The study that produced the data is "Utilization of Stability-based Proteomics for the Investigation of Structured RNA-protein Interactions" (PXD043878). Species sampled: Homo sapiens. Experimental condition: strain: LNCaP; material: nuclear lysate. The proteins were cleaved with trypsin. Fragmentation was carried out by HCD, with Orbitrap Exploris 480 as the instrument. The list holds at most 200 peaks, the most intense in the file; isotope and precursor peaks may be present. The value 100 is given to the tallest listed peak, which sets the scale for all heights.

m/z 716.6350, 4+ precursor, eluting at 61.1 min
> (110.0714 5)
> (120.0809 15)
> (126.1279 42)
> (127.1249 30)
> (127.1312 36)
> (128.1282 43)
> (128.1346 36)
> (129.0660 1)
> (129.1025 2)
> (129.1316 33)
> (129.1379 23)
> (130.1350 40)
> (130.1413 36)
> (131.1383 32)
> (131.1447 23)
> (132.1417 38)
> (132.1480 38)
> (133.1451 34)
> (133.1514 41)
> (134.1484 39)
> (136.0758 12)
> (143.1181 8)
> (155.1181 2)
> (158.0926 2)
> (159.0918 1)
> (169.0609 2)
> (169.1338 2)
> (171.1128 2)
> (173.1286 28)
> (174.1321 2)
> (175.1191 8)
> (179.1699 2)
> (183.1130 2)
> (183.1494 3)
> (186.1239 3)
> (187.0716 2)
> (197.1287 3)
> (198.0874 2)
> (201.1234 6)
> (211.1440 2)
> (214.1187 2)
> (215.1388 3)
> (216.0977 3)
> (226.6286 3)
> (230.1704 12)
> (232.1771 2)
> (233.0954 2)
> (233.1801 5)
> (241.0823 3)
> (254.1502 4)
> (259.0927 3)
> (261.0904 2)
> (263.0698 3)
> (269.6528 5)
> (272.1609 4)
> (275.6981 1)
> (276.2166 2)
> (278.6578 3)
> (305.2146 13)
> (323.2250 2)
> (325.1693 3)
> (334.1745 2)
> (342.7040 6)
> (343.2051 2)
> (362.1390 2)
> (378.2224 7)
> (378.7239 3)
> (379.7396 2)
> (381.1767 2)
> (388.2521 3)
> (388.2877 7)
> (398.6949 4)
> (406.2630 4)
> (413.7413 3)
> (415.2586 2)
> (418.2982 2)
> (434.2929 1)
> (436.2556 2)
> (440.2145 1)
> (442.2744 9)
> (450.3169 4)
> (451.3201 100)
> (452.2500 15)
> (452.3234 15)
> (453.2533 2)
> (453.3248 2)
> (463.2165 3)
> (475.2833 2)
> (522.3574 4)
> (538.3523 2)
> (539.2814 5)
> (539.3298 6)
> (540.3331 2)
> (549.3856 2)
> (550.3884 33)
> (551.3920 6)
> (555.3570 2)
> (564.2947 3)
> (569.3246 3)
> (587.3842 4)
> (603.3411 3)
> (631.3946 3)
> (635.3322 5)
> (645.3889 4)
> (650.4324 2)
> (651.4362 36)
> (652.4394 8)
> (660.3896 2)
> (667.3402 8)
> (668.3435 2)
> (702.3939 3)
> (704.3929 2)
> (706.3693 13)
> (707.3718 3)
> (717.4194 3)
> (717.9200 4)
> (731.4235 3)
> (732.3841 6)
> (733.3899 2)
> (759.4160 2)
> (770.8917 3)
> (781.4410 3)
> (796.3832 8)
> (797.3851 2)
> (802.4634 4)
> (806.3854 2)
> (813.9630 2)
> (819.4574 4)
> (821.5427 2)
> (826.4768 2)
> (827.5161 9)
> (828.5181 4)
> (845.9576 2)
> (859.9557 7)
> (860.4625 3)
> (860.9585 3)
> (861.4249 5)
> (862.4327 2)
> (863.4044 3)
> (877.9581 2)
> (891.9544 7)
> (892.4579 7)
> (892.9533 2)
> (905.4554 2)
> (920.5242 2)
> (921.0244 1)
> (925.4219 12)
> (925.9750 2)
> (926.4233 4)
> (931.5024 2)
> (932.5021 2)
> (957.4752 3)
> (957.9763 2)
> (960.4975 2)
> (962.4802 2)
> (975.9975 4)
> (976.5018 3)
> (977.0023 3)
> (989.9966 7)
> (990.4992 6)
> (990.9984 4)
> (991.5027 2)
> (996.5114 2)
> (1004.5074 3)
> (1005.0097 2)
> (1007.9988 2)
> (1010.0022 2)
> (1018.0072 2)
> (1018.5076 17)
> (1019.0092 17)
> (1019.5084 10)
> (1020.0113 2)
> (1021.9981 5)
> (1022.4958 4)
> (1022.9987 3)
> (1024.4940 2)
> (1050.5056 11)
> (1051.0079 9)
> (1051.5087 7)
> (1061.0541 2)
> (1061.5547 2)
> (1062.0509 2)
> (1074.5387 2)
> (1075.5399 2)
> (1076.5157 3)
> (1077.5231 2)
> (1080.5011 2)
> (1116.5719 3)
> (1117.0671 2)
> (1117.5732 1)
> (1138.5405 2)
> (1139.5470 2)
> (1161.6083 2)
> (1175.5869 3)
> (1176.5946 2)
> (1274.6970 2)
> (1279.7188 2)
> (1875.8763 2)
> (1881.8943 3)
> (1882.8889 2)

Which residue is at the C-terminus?
Lysine (K).

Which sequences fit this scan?
[TMTpro]-M[Oxidation]SQEEVNVFRLEMEGITVK[TMTpro], 99%

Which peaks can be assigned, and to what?
y1 (451.3201), y2 (550.3884), y2(2+) (275.6981), y3 (651.4362), y5 (821.5427), y11(2+) (813.9630), y13(2+) (920.5242), b1 (452.2500), b2 (539.2814), b3 (667.3402), b4 (796.3832), b5 (925.4219), b6 (1024.4940), b7 (1138.5405), b10(2+) (770.8917), b12(2+) (891.9544), b13(2+) (957.4752), b14(2+) (1021.9981), b15(2+) (1050.5056), y1-NH3 (434.2929), y10-H2O(2+) (731.4235), b2-CH4SO (475.2833), b3-CH4SO (603.3411), b4-CH4SO (732.3841), b5-CH4SO (861.4249), b6-CH4SO (960.4975), b7-CH4SO (1074.5387), int(GI-CO) (143.1181), int(EG-H2O) (169.0609), int(GI) (171.1128), int(TV-CO) (173.1286), int(TV-H2O) (183.1130), int(VN-CO) (186.1239), int(EG) (187.0716), int(IT-H2O) (197.1287), int(SQ-H2O) (198.0874), int(TV) (201.1234), int(VN) (214.1187), int(IT) (215.1388), int(SQ) (216.0977), int(EM-CO) (233.0954), int(EE-H2O) (241.0823), int(GIT-H2O) (254.1502), int(EE) (259.0927), int(EM) (261.0904), int(GIT) (272.1609), Imm-F (120.0809), cleaved tag (305.2146), reporter (126.1279), reporter (127.1249), reporter (127.1312), reporter (128.1282), reporter (128.1346), reporter (129.1316), reporter (129.1379), reporter (130.1350), reporter (130.1413), reporter (131.1383), reporter (131.1447), reporter (132.1417), reporter (132.1480), reporter (133.1451), reporter (133.1514), reporter (134.1484), int(TV-CO) 13C (174.1321), y1 13C (452.3234), b1 13C (453.2533), y1 13C2 (453.3248), y2 13C (551.3920), y3 13C (652.4394), b3 13C (668.3435), b4-CH4SO 13C (733.3899), b4 13C (797.3851), b5-CH4SO 13C (862.4327), b12(2+) 13C (892.4579), b12(2+) 13C2 (892.9533), y13(2+) 13C (921.0244), b5 13C (926.4233), b13(2+) 13C (957.9763), b14(2+) 13C (1022.4958), b14(2+) 13C2 (1022.9987), b15(2+) 13C (1051.0079), b15(2+) 13C2 (1051.5087), b7-CH4SO 13C (1075.5399), b7 13C (1139.5470)

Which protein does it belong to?
Probable ATP-dependent RNA helicase DDX46 (DDX46, Q7L014), residues 345 to 363.